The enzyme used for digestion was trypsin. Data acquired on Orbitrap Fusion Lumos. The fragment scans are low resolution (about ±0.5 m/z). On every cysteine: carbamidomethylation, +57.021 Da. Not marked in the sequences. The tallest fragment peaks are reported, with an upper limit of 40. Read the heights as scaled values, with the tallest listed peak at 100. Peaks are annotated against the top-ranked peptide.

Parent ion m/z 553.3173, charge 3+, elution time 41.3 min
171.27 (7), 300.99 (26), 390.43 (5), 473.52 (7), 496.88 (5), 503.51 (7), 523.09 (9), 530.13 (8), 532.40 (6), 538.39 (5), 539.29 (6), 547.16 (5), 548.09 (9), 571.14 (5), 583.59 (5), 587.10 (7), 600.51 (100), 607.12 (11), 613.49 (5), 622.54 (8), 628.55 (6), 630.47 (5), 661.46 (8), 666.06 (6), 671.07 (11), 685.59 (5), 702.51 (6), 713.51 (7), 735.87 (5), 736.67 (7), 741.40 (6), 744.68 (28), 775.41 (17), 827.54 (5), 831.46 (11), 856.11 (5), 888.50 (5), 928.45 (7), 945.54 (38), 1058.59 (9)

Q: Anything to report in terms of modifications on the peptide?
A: The answer is no.

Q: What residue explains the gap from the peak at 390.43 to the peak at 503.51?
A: The gap amounts to 113.08; the matching residue is leucine or isoleucine (L/I) at residue mass 113.08.

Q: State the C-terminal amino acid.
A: Arginine (R)

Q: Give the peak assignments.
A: y3 = 390.43 | y4 = 503.51 | y5 = 600.51 | y5(2+) = 300.99 | y6 = 713.51 | y7 = 827.54 | y11(2+) = 607.12 | y12(2+) = 671.07 | y13(2+) = 744.68 | b2 = 171.27 | b7 = 702.51 | b8 = 831.46 | b9 = 945.54 | b9(2+) = 473.52 | b10 = 1058.59 | b10(2+) = 530.13

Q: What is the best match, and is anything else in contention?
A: AVFKAGQENIPISKR
Match probability: 99%

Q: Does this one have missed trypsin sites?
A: Yes; the enzyme missed 2, after K4 and K14.